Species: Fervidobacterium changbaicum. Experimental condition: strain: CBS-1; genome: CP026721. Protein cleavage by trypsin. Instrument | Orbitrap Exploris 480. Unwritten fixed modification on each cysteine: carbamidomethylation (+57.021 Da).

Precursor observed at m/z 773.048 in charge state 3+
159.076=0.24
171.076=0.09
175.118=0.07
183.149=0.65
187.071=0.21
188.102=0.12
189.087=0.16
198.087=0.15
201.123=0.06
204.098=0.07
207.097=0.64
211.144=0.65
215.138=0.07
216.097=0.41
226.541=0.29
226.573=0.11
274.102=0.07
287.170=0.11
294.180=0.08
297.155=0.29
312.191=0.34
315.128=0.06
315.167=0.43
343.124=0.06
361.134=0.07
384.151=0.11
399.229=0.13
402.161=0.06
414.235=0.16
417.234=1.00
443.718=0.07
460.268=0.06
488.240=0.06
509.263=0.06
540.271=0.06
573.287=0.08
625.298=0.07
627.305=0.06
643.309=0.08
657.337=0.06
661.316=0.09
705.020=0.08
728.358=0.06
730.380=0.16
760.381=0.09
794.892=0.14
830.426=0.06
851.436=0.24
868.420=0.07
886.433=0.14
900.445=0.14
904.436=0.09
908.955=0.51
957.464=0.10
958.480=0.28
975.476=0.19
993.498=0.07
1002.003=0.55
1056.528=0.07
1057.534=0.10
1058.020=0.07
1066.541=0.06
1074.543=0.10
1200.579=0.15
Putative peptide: DAQSVDLESIIEQINSDRER (99%)
Mods: none | Molecular formula: C94H157N29O39 | Theoretical neutral mass: 2316.1193 Da | Matched intensity: 34% | Measured neutral mass: 2316.122 Da | Order not fixed by the main ion series: D1-A2, S9-E12, Q13-D17, R18-E19
Labelled peaks:
| m/z | ion |
|---|---|
| 175.118 | y1+ |
| 460.268 | y3+ |
| 509.263 | y8++ |
| 730.380 | y12++ |
| 794.892 | y13++ |
| 851.436 | y14++ |
| 908.955 | y15++ |
| 958.480 | y16++ |
| 1002.003 | y17++ |
| 187.071 | b2+ |
| 315.128 | b3+ |
| 402.161 | b4+ |
| 900.445 | y15-NH3++ |
| 993.498 | y17-NH3++ |
| 1057.534 | y18-NH3++ |
| 384.151 | b4-H2O+ |
| 159.076 | a2+ |
| 297.155 | internal-QSV-H2O |
| 315.167 | internal-QSV |